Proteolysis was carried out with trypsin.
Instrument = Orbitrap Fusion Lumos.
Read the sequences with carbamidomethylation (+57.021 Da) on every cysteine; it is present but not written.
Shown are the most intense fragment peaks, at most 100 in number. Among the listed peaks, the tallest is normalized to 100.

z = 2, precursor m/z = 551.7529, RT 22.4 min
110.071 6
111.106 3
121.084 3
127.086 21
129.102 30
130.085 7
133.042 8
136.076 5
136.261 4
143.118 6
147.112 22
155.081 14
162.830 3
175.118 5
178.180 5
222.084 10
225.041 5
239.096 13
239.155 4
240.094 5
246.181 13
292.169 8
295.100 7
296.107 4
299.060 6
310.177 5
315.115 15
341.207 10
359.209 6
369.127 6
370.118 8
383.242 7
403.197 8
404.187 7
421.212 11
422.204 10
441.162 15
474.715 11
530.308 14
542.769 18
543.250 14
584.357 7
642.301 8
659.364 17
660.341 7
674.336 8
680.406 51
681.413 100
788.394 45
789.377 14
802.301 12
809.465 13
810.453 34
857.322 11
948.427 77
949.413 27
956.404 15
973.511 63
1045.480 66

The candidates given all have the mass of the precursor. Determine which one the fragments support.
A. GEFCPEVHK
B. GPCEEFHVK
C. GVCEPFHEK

B

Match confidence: 99%
Fragment matches:
immonium H	110.071
a2	127.086
y1-H2O	129.102
y1-NH3	130.085
immonium C(cam)	133.042
y1	147.112
b2	155.081
y2	246.181
b3	315.115
y3	383.242
y7^2	474.715
y4	530.308
p-NH3^2	543.250
y5	659.364
y6	788.394
b7	857.322
y7	948.427
b8	956.404
y8	1045.480